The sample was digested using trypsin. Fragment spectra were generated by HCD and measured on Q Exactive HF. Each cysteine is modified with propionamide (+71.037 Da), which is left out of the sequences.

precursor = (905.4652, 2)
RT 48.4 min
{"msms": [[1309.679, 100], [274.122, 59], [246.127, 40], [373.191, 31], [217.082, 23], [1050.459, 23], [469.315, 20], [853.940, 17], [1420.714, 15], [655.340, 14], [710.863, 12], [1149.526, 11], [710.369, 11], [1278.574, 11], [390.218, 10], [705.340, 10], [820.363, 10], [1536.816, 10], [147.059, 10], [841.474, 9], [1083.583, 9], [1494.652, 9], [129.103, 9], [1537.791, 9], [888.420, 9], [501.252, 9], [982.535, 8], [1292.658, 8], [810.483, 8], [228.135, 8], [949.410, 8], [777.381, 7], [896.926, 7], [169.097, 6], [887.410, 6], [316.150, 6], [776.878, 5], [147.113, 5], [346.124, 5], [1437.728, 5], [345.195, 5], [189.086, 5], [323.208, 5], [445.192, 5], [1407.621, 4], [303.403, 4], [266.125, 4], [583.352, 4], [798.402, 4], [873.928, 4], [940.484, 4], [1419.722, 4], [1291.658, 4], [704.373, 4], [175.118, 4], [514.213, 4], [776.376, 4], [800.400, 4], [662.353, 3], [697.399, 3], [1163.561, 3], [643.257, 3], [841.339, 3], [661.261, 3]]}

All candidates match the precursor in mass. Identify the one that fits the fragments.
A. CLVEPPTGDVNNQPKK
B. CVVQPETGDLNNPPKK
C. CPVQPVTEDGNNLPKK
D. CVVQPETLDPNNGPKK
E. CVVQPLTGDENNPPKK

B. The matched b and y ions number 1 for A, 14 for B, 1 for C, 10 for D and 11 for E.

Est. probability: 99%
Identified fragments: y1 (147.113) | y4 (469.315) | y5 (583.352) | y6 (697.399) | y7 (810.483) | y9 (982.535) | y10 (1083.583) | y12 (1309.679) | y12^2 (655.340) | y13 (1437.728) | y14 (1536.816) | b2 (274.122) | b3 (373.191) | b4 (501.252) | y1-18 (129.103) | y12-18 (1291.658) | y12-17 (1292.658) | y13-18 (1419.722) | y13-17 (1420.714) | y13-18^2 (710.369) | y13-17^2 (710.863) | a1 (147.059) | a2 (246.127) | a3 (345.195) | internal VQ (228.135) | internal PPK (323.208)